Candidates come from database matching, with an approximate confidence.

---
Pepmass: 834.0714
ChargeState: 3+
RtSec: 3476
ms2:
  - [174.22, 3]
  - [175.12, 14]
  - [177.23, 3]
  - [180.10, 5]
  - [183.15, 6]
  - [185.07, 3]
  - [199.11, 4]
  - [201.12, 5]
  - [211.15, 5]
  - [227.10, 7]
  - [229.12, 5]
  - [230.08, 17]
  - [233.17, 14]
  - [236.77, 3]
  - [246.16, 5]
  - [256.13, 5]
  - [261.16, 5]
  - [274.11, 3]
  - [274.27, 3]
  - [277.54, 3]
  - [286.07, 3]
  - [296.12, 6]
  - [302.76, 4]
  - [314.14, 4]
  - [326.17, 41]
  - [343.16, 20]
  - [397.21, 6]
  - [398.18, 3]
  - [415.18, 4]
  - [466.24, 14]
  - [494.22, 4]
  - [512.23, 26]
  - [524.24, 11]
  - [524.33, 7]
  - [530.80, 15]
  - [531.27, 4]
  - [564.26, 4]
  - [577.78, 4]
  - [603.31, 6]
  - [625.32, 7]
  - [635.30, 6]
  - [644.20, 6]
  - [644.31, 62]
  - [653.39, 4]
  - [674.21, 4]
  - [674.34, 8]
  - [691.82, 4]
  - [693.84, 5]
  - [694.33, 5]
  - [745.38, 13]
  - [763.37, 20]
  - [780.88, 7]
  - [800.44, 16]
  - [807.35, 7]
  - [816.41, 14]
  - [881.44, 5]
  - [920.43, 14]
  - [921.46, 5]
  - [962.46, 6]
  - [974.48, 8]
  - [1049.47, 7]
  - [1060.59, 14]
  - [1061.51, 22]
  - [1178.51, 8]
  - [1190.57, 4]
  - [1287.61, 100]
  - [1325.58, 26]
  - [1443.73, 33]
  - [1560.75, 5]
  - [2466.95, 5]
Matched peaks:
m/z 1287.61: y_13+
m/z 644.31: y_13++
m/z 326.17: internal-PLD
m/z 512.23: internal-PLDAD
m/z 1061.51: y_11+
m/z 816.41: y_8+
m/z 466.24: y_4+
m/z 175.12: y_1+
m/z 745.38: y_7+
m/z 524.24: b_5-H2O+
m/z 674.34: y_6+
m/z 974.48: y_10+
m/z 625.32: internal-PLDADL
m/z 780.88: y_16++
m/z 227.10: internal-PE
m/z 296.12: b_3-H2O+
m/z 603.31: y_5+
m/z 397.21: internal-PLDA
m/z 183.15: internal-PL-CO
m/z 635.30: y_13-H2O++
m/z 211.15: internal-PL
m/z 693.84: y_14++
m/z 201.12: internal-LD-CO
m/z 229.12: internal-LD
m/z 246.16: y_2+
m/z 1560.75: y_16+
m/z 1190.57: y_12+
m/z 531.27: y_11++
m/z 314.14: b_3+
m/z 415.18: internal-LDAD
m/z 199.11: internal-PE-CO
Hits:
1. ESPLDADLVSSVPESGTAAAHGYAR - firm, 99%
Formula: C106H166N30O40; Theoretical neutral mass: 2499.1878 Da; Share of listed intensity explained: 57%; Bonds covered: 14 of 24; Taxon: Drosophila melanogaster; Measured neutral mass: 2499.192 Da

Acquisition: The sample is from Drosophila melanogaster. Sample details: material: flight muscle. Enzymatic digestion was performed using trypsin. For these measurements the instrument was Q Exactive HF and fragmentation was done by HCD.